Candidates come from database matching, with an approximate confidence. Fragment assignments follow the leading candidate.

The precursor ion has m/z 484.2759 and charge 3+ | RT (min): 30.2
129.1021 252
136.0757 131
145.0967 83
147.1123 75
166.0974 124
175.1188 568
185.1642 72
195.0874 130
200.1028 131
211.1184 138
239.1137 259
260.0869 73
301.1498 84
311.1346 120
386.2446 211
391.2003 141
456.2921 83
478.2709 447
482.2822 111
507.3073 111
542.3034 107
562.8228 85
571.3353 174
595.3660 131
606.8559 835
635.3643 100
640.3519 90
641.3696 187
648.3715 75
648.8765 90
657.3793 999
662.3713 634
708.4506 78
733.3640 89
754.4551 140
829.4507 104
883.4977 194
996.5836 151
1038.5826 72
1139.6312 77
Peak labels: 175.1188 y1 +R | 386.2446 y6++ | 507.3073 y8++ +IE | 571.3353 y9++ +Q | 606.8559 y10++ +A | 657.3793 y11++ +T | 239.1137 b2 +HT | 542.3034 y4-NH3 | 641.3696 y5-NH3 | 754.4551 y6-NH3 | 883.4977 y7-NH3 | 996.5836 y8-NH3 | 562.8228 y9-NH3++ | 648.3715 y11-H2O++ | 211.1184 a2 | 478.2709 precursor-H2O+++ | 200.1028 AQ internal | 301.1498 TAQ internal | 648.8765 y11-H2O++ isotope
Peptide candidates:
* HTAQIEIVRLDR (prob. 99%)
Mods: none
Monoisotopic mass: 1449.8052 Da
Share of listed intensity explained: 64%
Bonds covered: 6 of 11
Precursor neutral mass: 1449.806 Da
Order not fixed by the main ion series: I5-E6, I7-D11

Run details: Sampled organism(s): Homo sapiens. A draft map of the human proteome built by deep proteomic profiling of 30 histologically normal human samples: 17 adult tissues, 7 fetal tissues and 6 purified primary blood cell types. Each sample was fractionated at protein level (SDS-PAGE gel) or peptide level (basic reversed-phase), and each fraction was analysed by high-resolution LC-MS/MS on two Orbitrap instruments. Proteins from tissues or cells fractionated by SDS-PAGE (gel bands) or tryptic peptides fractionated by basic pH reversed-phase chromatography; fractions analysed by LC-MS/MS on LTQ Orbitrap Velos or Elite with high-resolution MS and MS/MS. Experimental condition: clinical group: histologically normal; time: fetal; material: testis; extract: basic reversed-phase peptide fractionation; method: basic reversed-phase fractionation, LTQ Orbitrap Elite; fraction: 06. Cleaved with trypsin. MS2 fragmentation method: HCD.